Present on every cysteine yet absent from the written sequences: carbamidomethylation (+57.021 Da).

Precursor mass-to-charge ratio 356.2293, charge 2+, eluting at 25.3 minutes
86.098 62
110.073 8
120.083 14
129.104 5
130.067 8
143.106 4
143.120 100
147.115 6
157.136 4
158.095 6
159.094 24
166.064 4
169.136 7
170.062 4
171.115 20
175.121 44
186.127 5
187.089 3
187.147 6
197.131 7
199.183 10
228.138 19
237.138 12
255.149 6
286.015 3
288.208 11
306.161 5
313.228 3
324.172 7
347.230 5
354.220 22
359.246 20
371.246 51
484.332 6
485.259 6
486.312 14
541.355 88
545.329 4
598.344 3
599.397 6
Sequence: GLGLPVR
Reliability: 95%
PTMs: none
Monoisotopic mass: 710.4439 Da
Error: +0.2 ppm
Backbone bonds with an ion: 4 of 6
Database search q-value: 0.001
Protein: Reduced folate transporter (SLC19A1, P41440)
Residues: 423-429
Organism: Homo sapiens
Matched peaks: a2 at 143.120, y5 at 541.355, imm L/I at 86.098, y3 at 371.246, y1 at 175.121, y3-17 at 354.220, b2 at 171.115, b3 at 228.138, internal-PV at 197.131, internal-PV-28 at 169.136, y4 at 484.332, y1-17 at 158.095, precursor-18^2 at 347.230

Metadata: Species sampled: Homo sapiens. The sample: strain: HEK-293T; material: cells; genotype: Flag-CDK4 overexpression; treatment: anti-Flag immunoprecipitation; time: 48 h after transfection; extract: Flag M2-agarose pull-down, SDS-PAGE. Digestion of the proteins employed trypsin. The fragmentation method was HCD, and the measurements were made on Orbitrap Fusion Lumos.